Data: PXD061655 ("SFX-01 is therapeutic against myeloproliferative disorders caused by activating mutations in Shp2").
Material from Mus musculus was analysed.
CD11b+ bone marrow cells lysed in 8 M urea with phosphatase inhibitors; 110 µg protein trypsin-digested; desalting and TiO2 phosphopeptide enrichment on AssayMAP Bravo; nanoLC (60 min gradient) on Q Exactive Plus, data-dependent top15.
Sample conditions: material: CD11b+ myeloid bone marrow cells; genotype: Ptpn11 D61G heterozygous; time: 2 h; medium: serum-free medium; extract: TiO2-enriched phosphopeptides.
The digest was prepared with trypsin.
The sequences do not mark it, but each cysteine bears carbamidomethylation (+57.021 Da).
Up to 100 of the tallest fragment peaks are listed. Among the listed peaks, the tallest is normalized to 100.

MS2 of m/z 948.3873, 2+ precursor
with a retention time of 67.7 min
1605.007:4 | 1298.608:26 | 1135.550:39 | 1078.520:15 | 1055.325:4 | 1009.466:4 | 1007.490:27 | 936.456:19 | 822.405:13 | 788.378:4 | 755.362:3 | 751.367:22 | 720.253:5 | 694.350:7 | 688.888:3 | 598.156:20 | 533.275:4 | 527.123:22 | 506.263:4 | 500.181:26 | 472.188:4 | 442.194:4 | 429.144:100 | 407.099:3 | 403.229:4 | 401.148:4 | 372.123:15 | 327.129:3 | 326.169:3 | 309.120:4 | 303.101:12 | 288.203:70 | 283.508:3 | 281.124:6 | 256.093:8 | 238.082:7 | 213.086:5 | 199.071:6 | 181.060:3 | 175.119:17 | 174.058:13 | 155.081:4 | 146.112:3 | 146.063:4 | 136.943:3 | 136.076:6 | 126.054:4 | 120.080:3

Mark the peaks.
175.119 [y1]; 288.203 [y2]; 403.229 [y3]; 694.350 [y6]; 751.367 [y7]; 822.405 [y8]; 936.456 [y9]; 1007.490 [y10]; 1078.520 [y11]; 1135.550 [y12]; 1298.608 [y13]; 174.058 [b1]; 303.101 [b2]; 527.123 [b4]; 598.156 [b5]; 533.275 [y4-17]; 372.123 [b3-98]; 429.144 [b4-98]; 500.181 [b5-98]; 146.063 [a1]; 120.080 [imm. F]; 136.076 [imm. Y]

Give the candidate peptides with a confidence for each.
[Acetyl]-MES[Phospho]GAYGAANAGGSFDLR [99%]